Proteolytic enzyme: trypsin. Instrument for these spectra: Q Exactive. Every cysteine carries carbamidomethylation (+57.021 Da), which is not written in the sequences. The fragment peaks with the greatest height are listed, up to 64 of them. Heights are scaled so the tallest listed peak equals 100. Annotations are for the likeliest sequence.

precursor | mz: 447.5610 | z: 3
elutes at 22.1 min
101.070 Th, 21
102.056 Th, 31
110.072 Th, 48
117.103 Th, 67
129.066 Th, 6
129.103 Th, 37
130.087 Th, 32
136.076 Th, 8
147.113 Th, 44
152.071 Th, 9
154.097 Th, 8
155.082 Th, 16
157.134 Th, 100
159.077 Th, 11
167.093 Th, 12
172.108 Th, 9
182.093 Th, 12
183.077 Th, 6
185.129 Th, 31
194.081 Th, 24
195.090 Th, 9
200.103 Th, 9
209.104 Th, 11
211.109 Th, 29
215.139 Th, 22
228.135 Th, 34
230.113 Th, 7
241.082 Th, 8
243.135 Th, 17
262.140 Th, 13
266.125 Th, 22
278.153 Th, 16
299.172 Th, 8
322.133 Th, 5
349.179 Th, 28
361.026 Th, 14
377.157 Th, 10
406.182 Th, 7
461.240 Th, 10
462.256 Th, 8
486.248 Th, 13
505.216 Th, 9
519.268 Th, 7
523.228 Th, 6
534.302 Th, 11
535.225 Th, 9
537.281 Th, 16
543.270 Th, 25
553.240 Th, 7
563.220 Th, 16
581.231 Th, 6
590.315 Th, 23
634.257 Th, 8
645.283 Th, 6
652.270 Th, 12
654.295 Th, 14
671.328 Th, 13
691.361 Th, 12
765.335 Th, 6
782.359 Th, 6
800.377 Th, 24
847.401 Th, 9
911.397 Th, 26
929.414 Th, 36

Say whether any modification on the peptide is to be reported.
No modifications to list.

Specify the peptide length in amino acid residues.
It has 12 residues.

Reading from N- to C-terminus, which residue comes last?
Lysine, symbol K.

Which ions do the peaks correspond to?
147.113 -> y(1) +K, 278.153 -> y(2) +M, 486.248 -> y(4) +HA, 543.270 -> y(5) +G, 671.328 -> y(6) +Q, 800.377 -> y(7) +E, 929.414 -> y(8) +E, 228.135 -> b(2) +VQ, 299.172 -> b(3) +A, 129.103 -> y(1)-H2O, 130.087 -> y(1)-NH3, 654.295 -> y(6)-NH3, 782.359 -> y(7)-H2O, 911.397 -> y(8)-H2O, 211.109 -> b(2)-NH3, 266.125 -> internal GHA, 101.070 -> Imm-Q, 102.056 -> Imm-E, 110.072 -> Imm-H

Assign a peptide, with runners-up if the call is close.
- VQALEEQGHAMK [confident, 99%]

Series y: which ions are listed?
y1, y2, y4, y5, y6, y7 and y8.

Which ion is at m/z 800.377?
m/z 800.377 corresponds to y(7), i.e. the last 7 residues (EQGHAMK), charge 1+.